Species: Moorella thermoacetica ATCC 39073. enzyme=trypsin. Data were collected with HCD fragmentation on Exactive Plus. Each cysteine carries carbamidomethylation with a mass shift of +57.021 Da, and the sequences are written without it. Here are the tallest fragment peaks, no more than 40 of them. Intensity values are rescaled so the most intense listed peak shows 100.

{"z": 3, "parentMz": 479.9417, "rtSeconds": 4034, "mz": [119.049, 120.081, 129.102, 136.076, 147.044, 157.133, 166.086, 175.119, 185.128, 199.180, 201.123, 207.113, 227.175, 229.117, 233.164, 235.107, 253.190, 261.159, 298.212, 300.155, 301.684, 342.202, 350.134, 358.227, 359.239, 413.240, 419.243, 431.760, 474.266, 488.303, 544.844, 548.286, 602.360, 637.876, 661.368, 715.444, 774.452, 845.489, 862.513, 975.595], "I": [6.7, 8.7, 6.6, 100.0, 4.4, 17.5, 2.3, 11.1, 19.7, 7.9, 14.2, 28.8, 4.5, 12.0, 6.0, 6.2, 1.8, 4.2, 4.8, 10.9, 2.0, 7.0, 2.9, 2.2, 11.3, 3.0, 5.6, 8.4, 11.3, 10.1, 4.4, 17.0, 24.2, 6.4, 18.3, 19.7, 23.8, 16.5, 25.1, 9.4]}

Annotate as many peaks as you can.
mz,ion
175.119,y1
359.239,y3
474.266,y4
602.360,y5
301.684,y5²⁺
715.444,y6
358.227,y6²⁺
862.513,y7
431.760,y7²⁺
975.595,y8
488.303,y8²⁺
544.844,y9²⁺
637.876,y11²⁺
235.107,b2
350.134,b3
845.489,y7-NH3
207.113,a2
199.180,internal-IL-CO
201.123,internal-DI-CO
227.175,internal-IL
229.117,internal-DI
233.164,internal-LF-CO
261.159,internal-LF
300.155,internal-ADI
342.202,internal-DIL
413.240,internal-ADIL
120.081,Imm-F
136.076,Imm-Y

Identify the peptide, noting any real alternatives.
YADILFLKDLAR
Assignment confidence: 99%
Apparently also in the isolation window: IALLEMIR [z=2] - b2 185.128, b3 298.212, y3 419.243, y4 548.286, y5 661.368, y6 774.452